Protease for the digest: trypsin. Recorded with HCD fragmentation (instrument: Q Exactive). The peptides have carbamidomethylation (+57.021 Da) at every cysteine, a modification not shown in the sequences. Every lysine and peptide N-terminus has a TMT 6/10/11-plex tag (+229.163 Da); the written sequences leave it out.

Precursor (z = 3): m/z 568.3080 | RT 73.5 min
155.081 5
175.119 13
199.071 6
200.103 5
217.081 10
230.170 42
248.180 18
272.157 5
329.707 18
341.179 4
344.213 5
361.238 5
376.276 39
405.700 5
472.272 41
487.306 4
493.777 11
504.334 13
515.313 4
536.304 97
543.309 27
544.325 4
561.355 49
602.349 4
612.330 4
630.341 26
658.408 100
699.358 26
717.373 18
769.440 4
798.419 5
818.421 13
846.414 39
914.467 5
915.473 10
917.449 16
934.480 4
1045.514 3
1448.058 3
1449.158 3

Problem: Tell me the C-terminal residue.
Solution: The residue is lysine (K).

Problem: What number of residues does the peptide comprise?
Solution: Peptide length = 12 residues.

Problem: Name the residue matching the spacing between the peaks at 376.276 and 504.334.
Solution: The observed gap, 128.058, agrees with the residue mass of glutamine (Q), 128.059.

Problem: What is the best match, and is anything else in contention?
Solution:
1. NQASSEAQPGQK, high

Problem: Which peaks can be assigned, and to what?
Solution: internal PG at 155.081, internal SE-18 at 199.071, internal QA at 200.103, internal SE at 217.081, intact tag at 230.170, y4^2 at 329.707, b1 at 344.213, y1 at 376.276, b2 at 472.272, y2-17 at 487.306, y7^2 at 493.777, y2 at 504.334, a3 at 515.313, b3 at 543.309, y3-17 at 544.325, y3 at 561.355, a4 at 602.349, b4-18 at 612.330, b4 at 630.341, y4 at 658.408, b5-18 at 699.358, b5 at 717.373, y5-17 at 769.440, a6 at 818.421, b6 at 846.414, b7 at 917.449, b8 at 1045.514